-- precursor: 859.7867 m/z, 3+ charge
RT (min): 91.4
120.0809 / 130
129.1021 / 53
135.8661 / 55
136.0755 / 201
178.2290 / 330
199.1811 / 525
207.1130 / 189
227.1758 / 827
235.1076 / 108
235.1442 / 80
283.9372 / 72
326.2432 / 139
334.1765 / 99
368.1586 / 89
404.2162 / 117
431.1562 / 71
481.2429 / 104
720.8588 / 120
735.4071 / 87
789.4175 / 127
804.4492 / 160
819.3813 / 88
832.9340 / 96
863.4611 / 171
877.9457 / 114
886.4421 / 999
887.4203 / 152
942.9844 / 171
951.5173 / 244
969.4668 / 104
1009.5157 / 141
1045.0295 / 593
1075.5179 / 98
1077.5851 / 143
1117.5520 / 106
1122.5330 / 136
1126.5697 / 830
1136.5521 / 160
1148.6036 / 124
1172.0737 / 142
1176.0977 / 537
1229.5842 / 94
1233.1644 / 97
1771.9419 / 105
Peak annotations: 404.22 -> y3+, 735.41 -> y6+, 863.46 -> y7+, 1077.59 -> y9+, 886.44 -> y15++, 942.98 -> y16++, 1045.03 -> y18++, 1126.57 -> y19++, 1176.10 -> y20++, 227.18 -> b2+, 326.24 -> b3+, 129.10 -> y1-H2O+, 1117.55 -> y19-H2O++, 199.18 -> a2+, 368.16 -> int. YGF, 481.24 -> int. YGFI, 120.08 -> immonium F, 136.08 -> immonium Y
Top candidate: LLVYGFIPHC[Carbamidomethyl]TQATLQAFIQEK, probability 90%
Formula: C120H185N29O32S
Precursor mass error: -3.0 ppm
Intensity explained: 64%
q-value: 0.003
Source protein: Protein mono-ADP-ribosyltransferase PARP4 (Parp4, E9PYK3)
Residues: 1077-1098
Protein's organism: Mus musculus
Precursor neutral mass: 2576.338 Da
Residues the ladder does not order: G5-F6, P8-A13, T14-L15, A17-I19, Q20-K22

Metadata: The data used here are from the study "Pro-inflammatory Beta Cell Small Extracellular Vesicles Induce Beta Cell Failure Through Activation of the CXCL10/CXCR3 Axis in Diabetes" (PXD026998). Sample: Mus musculus. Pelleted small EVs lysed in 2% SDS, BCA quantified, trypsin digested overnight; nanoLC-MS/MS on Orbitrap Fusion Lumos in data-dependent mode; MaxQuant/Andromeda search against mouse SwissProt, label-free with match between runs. Enzyme used for proteolysis: trypsin. Spectra from Orbitrap Fusion Lumos, fragmentation method HCD.